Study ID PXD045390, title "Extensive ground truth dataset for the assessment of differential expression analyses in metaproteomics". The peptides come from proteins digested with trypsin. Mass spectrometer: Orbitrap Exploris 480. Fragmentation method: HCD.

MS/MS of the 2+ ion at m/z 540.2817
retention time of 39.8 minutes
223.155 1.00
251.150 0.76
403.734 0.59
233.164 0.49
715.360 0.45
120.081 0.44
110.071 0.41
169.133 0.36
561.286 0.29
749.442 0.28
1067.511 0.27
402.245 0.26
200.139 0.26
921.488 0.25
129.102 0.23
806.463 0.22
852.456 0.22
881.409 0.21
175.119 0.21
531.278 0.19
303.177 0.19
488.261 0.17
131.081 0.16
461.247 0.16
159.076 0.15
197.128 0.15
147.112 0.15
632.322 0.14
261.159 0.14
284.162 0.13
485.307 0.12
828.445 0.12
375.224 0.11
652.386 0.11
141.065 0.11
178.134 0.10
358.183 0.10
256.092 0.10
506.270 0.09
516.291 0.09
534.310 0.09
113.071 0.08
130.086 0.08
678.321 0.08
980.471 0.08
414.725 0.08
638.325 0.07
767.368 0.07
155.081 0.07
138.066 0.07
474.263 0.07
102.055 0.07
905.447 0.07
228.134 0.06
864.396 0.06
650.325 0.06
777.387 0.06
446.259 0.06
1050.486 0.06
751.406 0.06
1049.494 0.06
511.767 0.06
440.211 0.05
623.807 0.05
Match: GTDGPLHVQR
Conf.: 99%
PTMs: none
Elemental formula: C45H74N16O15
Monoisotopic mass: 1078.5520 Da
Stretches of unproven order: L6-H7
Fragment annotation:
110.071: imm. H
131.081: a2
141.065: b2-H2O
159.076: b2
175.119: y1
256.092: b3-H2O
303.177: y2
375.224: y6 2+
402.245: y3
403.734: y7 2+
461.247: y8 2+
511.767: y9 2+
531.278: precursor-H2O 2+
650.325: a7
652.386: y5
678.321: b7
749.442: y6
777.387: b8
806.463: y7
905.447: b9
921.488: y8